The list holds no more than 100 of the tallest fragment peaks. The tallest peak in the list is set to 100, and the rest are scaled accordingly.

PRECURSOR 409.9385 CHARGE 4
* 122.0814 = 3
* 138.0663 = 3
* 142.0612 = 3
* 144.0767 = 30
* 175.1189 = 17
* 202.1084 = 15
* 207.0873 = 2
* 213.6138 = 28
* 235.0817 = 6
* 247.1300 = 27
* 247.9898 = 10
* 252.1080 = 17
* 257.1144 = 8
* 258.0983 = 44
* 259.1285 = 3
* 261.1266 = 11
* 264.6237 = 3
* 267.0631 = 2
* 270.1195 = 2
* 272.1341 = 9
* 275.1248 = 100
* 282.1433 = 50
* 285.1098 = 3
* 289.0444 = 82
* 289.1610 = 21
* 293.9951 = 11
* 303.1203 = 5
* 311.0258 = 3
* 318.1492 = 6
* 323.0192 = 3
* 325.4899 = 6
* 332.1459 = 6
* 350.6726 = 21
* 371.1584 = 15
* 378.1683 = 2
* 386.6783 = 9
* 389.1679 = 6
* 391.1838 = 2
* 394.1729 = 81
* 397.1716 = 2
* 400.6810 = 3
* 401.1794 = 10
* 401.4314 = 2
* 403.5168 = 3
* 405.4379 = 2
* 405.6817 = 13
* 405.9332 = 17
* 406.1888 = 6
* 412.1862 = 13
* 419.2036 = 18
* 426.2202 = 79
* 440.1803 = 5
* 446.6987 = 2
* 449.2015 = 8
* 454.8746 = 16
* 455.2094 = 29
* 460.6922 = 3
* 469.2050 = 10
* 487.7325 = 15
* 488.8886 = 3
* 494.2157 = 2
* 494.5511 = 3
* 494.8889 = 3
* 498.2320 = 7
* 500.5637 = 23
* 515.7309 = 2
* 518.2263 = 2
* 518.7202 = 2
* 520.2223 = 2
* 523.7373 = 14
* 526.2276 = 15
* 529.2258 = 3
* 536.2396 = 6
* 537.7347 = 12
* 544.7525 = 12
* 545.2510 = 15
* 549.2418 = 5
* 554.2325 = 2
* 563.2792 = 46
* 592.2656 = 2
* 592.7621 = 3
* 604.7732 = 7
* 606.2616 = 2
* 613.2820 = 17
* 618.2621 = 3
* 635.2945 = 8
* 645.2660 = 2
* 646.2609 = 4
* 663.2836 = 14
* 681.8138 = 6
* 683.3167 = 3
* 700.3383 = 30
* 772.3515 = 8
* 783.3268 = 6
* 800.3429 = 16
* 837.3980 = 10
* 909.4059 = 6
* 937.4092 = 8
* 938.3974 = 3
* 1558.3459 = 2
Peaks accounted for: 175.12 = y1, 289.16 = y2, 426.22 = y3, 213.61 = y3(2+), 563.28 = y4, 282.14 = y4(2+), 700.34 = y5, 350.67 = y5(2+), 837.40 = y6, 419.20 = y6(2+), 487.73 = y7(2+), 325.49 = y7(3+), 544.75 = y8(2+), 613.28 = y9(2+), 681.81 = y10(2+), 454.87 = y10(3+), 500.56 = y11(3+), 275.12 = b2, 138.07 = b2(2+), 412.19 = b3, 549.24 = b4, 663.28 = b5, 332.15 = b5(2+), 800.34 = b6, 937.41 = b7, 469.21 = b7(2+), 537.73 = b8(2+), 606.26 = b9(2+), 272.13 = y2-NH3, 683.32 = y5-NH3, 536.24 = y8-NH3(2+), 604.77 = y9-NH3(2+), 257.11 = b2-H2O, 394.17 = b3-H2O, 646.26 = b5-NH3, 460.69 = b7-NH3(2+), 529.23 = b8-NH3(2+), 247.13 = a2, 635.29 = a5, 772.35 = a6, 909.41 = a7, 405.44 = parent-H2O(4+), 405.68 = parent-NH3(4+), 252.11 = HN internal, 389.17 = HHN internal, 526.23 = HHHN internal, 405.93 = parent-NH3(4+) M+1, 545.25 = y8(2+) M+1
Top candidate: HHHHNHHHHHNR
Certainty: confident
PTMs: none
Calculated monoisotopic mass: 1635.7277 Da
Mass error: -1.7 ppm
Source protein: Prickle planar cell polarity protein 3 (PRICKLE3, O43900)
Organism: Homo sapiens
Order not shown by the fragments: none

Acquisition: The sample under study is from Homo sapiens. Digestion enzyme: trypsin. MS/MS fragmentation: HCD.